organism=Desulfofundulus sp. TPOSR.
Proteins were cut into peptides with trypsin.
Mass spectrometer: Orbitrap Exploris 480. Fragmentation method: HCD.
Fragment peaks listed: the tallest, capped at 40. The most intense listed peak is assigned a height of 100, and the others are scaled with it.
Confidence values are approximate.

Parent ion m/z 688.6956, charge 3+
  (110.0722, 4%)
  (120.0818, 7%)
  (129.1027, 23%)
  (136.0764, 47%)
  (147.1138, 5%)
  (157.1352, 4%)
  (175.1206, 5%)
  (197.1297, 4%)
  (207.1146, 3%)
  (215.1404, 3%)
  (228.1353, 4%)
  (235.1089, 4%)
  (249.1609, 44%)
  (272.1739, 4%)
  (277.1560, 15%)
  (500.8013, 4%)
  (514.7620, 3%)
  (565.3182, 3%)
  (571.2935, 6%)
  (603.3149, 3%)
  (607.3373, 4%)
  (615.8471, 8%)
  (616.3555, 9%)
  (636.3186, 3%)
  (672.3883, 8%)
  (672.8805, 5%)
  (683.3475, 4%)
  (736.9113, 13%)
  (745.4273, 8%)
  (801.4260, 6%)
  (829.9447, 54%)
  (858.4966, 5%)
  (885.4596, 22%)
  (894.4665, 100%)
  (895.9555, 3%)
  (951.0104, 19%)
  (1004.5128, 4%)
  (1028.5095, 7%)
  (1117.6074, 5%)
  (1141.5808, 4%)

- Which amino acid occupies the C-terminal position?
  Arginine, written R.

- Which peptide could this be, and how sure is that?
  YLEGEELTEEEIKRGIR
Reliability: 99%

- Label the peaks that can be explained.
  Imm-Y	136.08
y1	175.12
LT-H2O internal	197.13
LT internal	215.14
a2	249.16
b2	277.16
y8^2	500.80
y9^2	565.32
y10-NH3^2	607.34
y10^2	615.85
y11^2	672.39
y12^2	736.91
y13^2	801.43
y14^2	829.94
y15-H2O^2	885.46
y15^2	894.47
y16^2	951.01

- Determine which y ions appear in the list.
  y1, y8, y9, y10, y11, y12, y13, y14, y15 and y16.

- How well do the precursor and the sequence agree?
  Calc. m/z 688.6918, error +5.6 ppm.

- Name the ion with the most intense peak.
  The ion y15^2 accounts for m/z 894.4665: the last 15 residues (EGEELTEEEIKRGIR), charge 2+.